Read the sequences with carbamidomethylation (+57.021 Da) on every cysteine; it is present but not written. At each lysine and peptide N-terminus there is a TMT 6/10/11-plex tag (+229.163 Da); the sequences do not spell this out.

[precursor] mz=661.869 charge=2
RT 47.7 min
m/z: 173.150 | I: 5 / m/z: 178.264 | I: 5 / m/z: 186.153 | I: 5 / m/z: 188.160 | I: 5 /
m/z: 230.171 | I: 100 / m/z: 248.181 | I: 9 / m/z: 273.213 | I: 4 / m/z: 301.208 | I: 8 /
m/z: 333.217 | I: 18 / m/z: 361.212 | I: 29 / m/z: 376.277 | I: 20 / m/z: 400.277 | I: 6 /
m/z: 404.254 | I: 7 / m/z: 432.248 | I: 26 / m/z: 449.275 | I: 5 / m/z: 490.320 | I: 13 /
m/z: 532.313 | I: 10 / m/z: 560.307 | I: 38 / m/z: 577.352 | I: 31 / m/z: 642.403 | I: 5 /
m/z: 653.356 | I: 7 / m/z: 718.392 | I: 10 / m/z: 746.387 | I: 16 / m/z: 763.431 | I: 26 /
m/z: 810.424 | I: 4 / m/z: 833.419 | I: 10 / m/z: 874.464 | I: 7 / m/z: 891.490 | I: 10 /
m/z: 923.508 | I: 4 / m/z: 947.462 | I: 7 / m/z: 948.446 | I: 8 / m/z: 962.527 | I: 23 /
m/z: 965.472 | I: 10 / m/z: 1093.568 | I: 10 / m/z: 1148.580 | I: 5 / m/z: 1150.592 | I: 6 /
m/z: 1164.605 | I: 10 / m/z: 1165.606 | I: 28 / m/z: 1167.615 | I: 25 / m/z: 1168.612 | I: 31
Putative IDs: {"MAQWSNK": "99%"}
Chemical formula: C53[13C]8H97N13[15N]2O15S
Backbone bonds with an ion: 6 of 6
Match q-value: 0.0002
Neutral mass: 1321.723 Da
Residues whose order the peaks leave open: none
Matched peaks: 376.277 = y1 | 490.320 = y2 | 577.352 = y3 | 763.431 = y4 | 891.490 = y5 | 962.527 = y6 | 361.212 = b1 | 432.248 = b2 | 560.307 = b3 | 746.387 = b4 | 833.419 = b5 | 947.462 = b6 | 874.464 = y5-NH3 | 333.217 = a1 | 404.254 = a2 | 532.313 = a3 | 718.392 = a4 | 653.356 = prec-NH3++ | 230.171 = tag ion

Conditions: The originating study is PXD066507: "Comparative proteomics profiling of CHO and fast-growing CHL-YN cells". The origin of the sample is Cricetulus griseus. Recorded for this sample: tmt channels: CHO-K1-IgG cells, CHL-YN-IgG cells, lung tissue (triplicates); fraction: 12. Digestion of the proteins employed trypsin. The peptide ions were fragmented by HCD; the mass spectrometer was Orbitrap Fusion Lumos.